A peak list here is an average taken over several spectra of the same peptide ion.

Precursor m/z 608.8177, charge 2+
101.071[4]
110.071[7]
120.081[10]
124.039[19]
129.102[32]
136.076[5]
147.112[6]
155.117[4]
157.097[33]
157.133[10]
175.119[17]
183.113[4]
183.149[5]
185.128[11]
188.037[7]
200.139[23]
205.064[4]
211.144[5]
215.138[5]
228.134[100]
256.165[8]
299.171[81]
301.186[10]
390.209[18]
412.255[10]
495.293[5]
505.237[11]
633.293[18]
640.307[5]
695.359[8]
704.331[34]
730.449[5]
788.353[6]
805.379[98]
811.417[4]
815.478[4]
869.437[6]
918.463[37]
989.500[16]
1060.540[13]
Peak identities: 175.119 y1 +R, 390.209 y3 +SQ, 505.237 y4 +D, 633.293 y5 +Q, 704.331 y6 +A, 805.379 y7 +T, 918.463 y8 +I, 989.500 y9 +A, 1060.540 y10 +A, 157.097 b1 +[Carbamyl]-L, 228.134 b2 +A, 299.171 b3 +A, 412.255 b4 +I, 788.353 y7-NH3, 495.293 b5-H2O, 129.102 a1, 200.139 a2, 157.133 int. AI-CO, 185.128 int. AI, 215.138 int. IT, 256.165 int. AAI, 101.071 immonium Q
Peptide call: [Carbamyl]-LAAITAQDSQR - 0.99
PTMs: carbamylation on the N-terminus | Elemental formula: C49H85N17O19 | Protein match: 5-methyltetrahydropteroyltriglutamate--homocysteine methyltransferase (metE, P25665) | Residues: 396-406 | Stretches of unproven order: S9-Q10

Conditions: The sample is from Escherichia coli. These are HCD spectra.